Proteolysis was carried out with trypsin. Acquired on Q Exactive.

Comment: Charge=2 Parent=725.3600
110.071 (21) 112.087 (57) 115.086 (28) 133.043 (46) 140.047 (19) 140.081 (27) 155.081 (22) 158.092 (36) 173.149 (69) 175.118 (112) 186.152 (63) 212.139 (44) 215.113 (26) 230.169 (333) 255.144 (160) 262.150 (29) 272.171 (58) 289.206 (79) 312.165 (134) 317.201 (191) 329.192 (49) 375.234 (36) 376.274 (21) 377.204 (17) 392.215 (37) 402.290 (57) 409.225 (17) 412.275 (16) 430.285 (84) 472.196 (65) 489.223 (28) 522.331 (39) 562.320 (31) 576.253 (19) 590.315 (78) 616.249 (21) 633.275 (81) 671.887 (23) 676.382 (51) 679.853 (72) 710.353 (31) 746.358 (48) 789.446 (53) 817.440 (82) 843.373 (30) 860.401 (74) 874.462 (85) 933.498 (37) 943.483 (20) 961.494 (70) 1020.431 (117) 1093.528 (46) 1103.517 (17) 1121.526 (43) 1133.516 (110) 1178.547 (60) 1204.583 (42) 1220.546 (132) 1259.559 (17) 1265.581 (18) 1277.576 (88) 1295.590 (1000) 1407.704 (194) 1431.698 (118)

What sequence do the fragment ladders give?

Since the precursor at m/z 725.3600 has charge 2+, its neutral mass is 1448.705 Da.

y ladder, read from the C-terminal end, beginning with water plus a proton (19.018):
y1 175.118: +156.100 = R
y2 272.171: +97.053 = P
y3 329.192: +57.021 = G
y4 489.223: +160.031 = C(+57.02)
y5 576.253: +87.030 = S
y6 633.275: +57.022 = G
y7 746.358: +113.083 = L/I
y8 860.401: +114.043 = N
y9 1020.431: +160.030 = C(+57.02)
y10 1133.516: +113.085 = L/I
How far from the last y ion to MH+? 316.20 = S with the terminal +229.16

b fragments, read from the N-terminus, starting with one proton (1.007):
b1 317.201: +316.194 = S with the terminal +229.16
b2 430.285: +113.084 = L/I
b3 590.315: +160.030 = C(+57.02)
b5 817.440: +227.125 = tentatively A + R, or L/I + N, or Q + V, order unknown
b6 874.462: +57.022 = G
b7 961.494: +87.032 = S
b8 1121.526: +160.032 = C(+57.02)
b9 1178.547: +57.021 = G
The last b ion falls 253.16 short of MH+ minus water, which corresponds to tentatively P + R, order unknown

The match is [TMT6plex]-SLC[Carbamidomethyl]NLGSC[Carbamidomethyl]GPR (calculated mass 1448.707 Da). The ladders do not distinguish L from I.

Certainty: 0.99
Assigned peaks:
m/z 112.087: imm. R-NH3
m/z 133.043: imm. C(cam)
m/z 155.081: int(GP)
m/z 158.092: y1-NH3
m/z 175.118: y1
m/z 230.169: whole tag
m/z 255.144: y2-NH3
m/z 272.171: y2
m/z 289.206: a1
m/z 312.165: y3-NH3
m/z 317.201: b1
m/z 329.192: y3
m/z 402.290: a2
m/z 412.275: b2-H2O
m/z 430.285: b2
m/z 472.196: y4-NH3
m/z 489.223: y4
m/z 562.320: a3
m/z 576.253: y5
m/z 590.315: b3
m/z 616.249: y6-NH3
m/z 633.275: y6
m/z 746.358: y7
m/z 789.446: a5
m/z 817.440: b5
m/z 843.373: y8-NH3
m/z 860.401: y8
m/z 874.462: b6
m/z 933.498: a7
m/z 943.483: b7-H2O
m/z 961.494: b7
m/z 1020.431: y9
m/z 1093.528: a8
m/z 1103.517: b8-H2O
m/z 1121.526: b8
m/z 1133.516: y10
m/z 1178.547: b9